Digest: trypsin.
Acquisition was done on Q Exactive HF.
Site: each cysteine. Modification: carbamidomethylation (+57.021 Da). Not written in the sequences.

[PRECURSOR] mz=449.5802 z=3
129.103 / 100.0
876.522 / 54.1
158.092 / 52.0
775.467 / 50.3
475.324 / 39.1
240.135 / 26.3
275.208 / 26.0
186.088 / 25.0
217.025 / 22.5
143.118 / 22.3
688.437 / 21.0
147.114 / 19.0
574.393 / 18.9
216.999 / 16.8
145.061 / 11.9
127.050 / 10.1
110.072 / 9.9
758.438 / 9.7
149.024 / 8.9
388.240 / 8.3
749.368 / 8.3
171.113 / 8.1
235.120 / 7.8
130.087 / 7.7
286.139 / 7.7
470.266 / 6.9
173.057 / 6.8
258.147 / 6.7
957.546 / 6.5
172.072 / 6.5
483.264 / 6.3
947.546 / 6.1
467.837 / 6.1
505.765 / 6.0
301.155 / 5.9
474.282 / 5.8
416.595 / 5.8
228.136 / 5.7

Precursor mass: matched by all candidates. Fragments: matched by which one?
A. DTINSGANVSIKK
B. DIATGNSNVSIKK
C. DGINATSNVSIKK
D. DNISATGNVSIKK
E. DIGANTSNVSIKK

C; DGINATSNVSIKK.

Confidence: secure, 99%
Fragment assignments: y1-H2O 129.103, y1-NH3 130.087, int. GI-CO 143.118, a2 145.061, y1 147.114, int. NA-CO 158.092, int. GI 171.113, b2 173.057, int. NA 186.088, int. IN 228.136, a3 258.147, y2 275.208, b3 286.139, y7^2 388.240, y9^2 474.282, y4 475.324, y5 574.393, y6 688.437, y7-NH3 758.438, y7 775.467, y8 876.522, y9 947.546